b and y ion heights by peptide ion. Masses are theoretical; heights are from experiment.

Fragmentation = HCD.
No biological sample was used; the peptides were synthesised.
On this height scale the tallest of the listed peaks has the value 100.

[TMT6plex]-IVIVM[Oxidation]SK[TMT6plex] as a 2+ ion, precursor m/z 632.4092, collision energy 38
343.254	100	b1
376.276	24	y1
442.323	72	b2
463.308	22	y2
555.407	39	b3
610.343	4	y3
654.475	17	b4
709.412	3	y4
822.496	3	y5
921.564	3	y6

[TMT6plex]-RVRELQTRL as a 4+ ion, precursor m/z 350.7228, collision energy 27
132.102	12	y1
193.639	28	b1²⁺
214.485	22	b3³⁺
257.499	88	b4³⁺
288.203	19	y2
295.194	12	b5³⁺
321.224	6	b3²⁺
337.880	31	b6³⁺
371.563	16	b7³⁺
385.745	9	b4²⁺
389.251	100	y3
423.596	6	b8³⁺
442.287	50	b5²⁺
458.272	6	y7²⁺
506.317	3	b6²⁺
507.806	19	y8²⁺
517.309	31	y4
556.841	3	b7²⁺
630.393	19	y5

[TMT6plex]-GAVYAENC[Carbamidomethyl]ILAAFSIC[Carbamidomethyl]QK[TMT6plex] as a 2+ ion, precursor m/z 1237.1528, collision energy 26
358.229	26	b2
376.276	40	y1
457.297	93	b3
620.361	66	b4
664.365	81	y3
691.398	44	b5
777.449	25	y4
820.440	73	b6
864.481	100	y5
934.483	37	b7
1011.549	100	y6
1082.587	93	y7
1094.514	35	b8
1153.624	66	y8
1207.598	65	b9
1266.708	73	y9
1320.682	59	b10
1391.719	57	b11
1462.756	29	b12

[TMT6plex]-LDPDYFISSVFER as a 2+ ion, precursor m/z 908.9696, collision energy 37
175.119	23	y1
304.162	3	y2
343.254	19	b1
451.230	4	y3
458.281	100	b2
550.298	2	y4
637.330	4	y5
670.361	24	b4
724.362	7	y6
833.424	17	b5
837.446	4	y7
980.493	20	b6
984.515	6	y8
1093.577	5	b7
1147.578	35	y9
1180.609	2	b8
1262.605	3	y10
1267.641	3	b9
1359.658	83	y11
1366.709	2	b10
1474.685	8	y12
1642.820	2	b12

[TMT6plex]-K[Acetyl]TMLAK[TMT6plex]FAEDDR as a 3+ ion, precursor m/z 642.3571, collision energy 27
175.119	33	y1
290.146	100	y2
400.276	6	b1
405.173	4	y3
501.323	2	b2
587.375	7	b6²⁺
632.364	2	b3
660.909	4	b7²⁺
696.428	3	b8²⁺
760.949	4	b9²⁺
763.398	2	y11²⁺
818.463	41	b10²⁺
875.976	11	b11²⁺

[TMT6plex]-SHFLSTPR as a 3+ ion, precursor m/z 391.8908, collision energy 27
175.119	22	y1
227.634	18	b2²⁺
272.172	8	y2
301.168	33	b3²⁺
317.202	9	b1
357.710	7	b4²⁺
360.706	1	y6²⁺
373.219	15	y3
401.226	2	b5²⁺
454.261	100	b2
460.251	78	y4
573.336	47	y5
601.330	22	b3
720.404	9	y6

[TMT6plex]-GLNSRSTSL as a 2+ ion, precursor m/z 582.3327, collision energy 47
132.102	26	y1
219.134	41	y2
287.192	53	b1
320.182	2	y3
379.230	29	b5²⁺
400.276	67	b2
422.746	5	b6²⁺
473.269	5	b7²⁺
514.319	100	b3
516.785	11	b8²⁺
563.315	5	y5
601.351	48	b4
650.347	9	y6
764.390	11	y7

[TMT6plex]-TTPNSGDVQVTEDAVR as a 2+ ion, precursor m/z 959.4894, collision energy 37
175.119	50	y1
274.187	5	y2
331.218	60	b1
345.224	100	y3
432.266	64	b2
460.251	25	y4
589.294	6	y5
643.361	12	b4
690.342	12	y6
730.393	7	b5
743.860	3	y14²⁺
787.415	5	b6
789.410	9	y7
794.384	1	y15²⁺
902.442	51	b7
917.469	10	y8
1001.510	15	b8
1016.537	51	y9
1129.569	17	b9
1131.564	4	y10
1188.585	9	y11
1228.637	6	b10
1275.618	10	y12
1329.685	2	b11
1389.661	5	y13
1458.727	2	b12
1486.713	38	y14
1573.754	6	b13
1587.761	7	y15
1644.791	2	b14
1743.860	3	b15

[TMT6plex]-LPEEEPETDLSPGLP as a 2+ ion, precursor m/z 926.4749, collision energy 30
116.071	7	y1
229.155	8	y2
343.254	21	b1
383.229	59	y4
470.261	6	y5
569.350	6	b3
698.392	12	b4
827.435	100	b5
1053.530	12	b7
1154.578	7	b8
1269.605	43	b9
1382.689	32	b10
1469.721	67	b11

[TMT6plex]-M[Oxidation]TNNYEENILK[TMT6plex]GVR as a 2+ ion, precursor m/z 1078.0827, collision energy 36
175.119	100	y1
274.187	9	y2
331.209	56	y3
377.206	39	b1
478.253	10	b2
514.843	9	y7²⁺
579.364	15	y8²⁺
688.467	44	y4
706.339	19	b4
782.438	12	y11²⁺
801.551	49	y5
839.460	54	y12²⁺
889.984	34	y13²⁺
914.635	23	y6
1157.720	77	y8
1286.763	68	y9
1449.826	55	y10
1563.869	31	y11
1677.912	54	y12
1778.960	39	y13

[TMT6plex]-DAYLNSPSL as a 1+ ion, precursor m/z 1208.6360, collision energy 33
219.134	2	y2
316.187	13	y3
345.197	28	b1
403.219	4	y4
416.234	51	b2
579.298	100	b3
692.382	66	b4
806.425	84	b5
893.457	55	b6
990.509	1	b7
1077.541	6	b8